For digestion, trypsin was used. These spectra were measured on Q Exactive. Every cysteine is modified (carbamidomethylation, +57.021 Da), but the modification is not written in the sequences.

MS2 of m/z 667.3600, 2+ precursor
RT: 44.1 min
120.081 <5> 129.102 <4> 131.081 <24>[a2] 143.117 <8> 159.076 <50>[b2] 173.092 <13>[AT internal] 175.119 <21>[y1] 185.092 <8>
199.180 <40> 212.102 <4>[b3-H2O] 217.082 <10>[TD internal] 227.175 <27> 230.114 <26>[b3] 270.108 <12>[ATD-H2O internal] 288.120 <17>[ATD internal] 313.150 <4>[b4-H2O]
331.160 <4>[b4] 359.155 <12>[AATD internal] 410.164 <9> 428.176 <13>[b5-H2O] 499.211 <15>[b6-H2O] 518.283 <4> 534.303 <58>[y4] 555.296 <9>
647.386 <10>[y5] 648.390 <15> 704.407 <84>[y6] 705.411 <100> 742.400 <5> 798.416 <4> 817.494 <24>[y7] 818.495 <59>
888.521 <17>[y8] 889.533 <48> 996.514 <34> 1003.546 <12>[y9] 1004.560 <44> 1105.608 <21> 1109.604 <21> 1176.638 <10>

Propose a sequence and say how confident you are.
SAATDALGLPVYR
Est. probability: 99%

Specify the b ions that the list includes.
b2, b3 and b4.

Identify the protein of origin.
Phospho-2-dehydro-3-deoxyheptonate aldolase (RAM_11765, A0A9R0U7Q0), residues 133 to 145.